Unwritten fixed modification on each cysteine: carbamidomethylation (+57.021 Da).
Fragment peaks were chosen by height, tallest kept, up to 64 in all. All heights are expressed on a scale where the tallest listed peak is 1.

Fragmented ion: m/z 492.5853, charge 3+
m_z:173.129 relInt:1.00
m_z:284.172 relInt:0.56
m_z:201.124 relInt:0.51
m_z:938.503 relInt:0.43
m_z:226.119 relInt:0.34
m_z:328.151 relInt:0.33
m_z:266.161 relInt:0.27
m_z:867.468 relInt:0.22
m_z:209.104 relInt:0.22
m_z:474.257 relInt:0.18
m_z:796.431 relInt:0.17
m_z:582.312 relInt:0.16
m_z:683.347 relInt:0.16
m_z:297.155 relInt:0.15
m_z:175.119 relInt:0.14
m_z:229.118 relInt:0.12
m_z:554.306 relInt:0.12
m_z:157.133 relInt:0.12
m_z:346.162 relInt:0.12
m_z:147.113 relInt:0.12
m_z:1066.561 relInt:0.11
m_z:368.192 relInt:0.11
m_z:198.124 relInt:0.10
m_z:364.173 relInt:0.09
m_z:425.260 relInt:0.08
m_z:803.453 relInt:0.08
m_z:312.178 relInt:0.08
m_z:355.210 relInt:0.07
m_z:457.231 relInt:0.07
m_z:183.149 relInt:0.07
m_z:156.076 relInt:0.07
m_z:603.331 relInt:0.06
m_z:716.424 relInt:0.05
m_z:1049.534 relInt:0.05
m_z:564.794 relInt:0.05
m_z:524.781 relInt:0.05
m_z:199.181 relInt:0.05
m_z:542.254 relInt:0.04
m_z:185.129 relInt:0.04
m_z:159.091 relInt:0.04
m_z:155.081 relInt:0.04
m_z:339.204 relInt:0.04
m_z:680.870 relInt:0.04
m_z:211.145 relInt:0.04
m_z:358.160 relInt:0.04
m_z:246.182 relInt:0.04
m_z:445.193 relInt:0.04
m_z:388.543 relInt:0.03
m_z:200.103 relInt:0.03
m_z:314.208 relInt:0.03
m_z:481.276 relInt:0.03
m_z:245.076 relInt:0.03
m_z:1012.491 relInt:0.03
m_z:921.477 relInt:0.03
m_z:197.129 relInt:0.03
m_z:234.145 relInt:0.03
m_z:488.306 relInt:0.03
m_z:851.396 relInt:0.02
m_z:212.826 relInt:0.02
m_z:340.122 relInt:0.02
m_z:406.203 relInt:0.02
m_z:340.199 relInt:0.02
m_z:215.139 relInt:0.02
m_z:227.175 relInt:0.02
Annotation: 147.113 is y1; 246.182 is y2; 488.306 is y4; 603.331 is y5; 716.424 is y6; 803.453 is y7; 185.129 is b2; 542.254 is b5; 157.133 is a2
Candidates:
  ALENNMSLDEIVK (90%)
PTMs: none; Elemental formula: C62H106N16O23S; Mass error: +0.2 ppm; Cleavages seen: 8 of 12; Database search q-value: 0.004; Source protein: Carbamoyl-phosphate synthase [ammonia], mitochondrial (Cps1, P07756); Position in protein: 857-869; Protein's organism: Rattus norvegicus; Neutral mass: 1474.734 Da; Order taken from the database: A1-L2, E3-N5, E10-I11

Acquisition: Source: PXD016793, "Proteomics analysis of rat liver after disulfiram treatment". Derived from Rattus norvegicus. Enzymatic digestion was performed using trypsin. The instrument in this experiment was Q Exactive; ions were fragmented by HCD.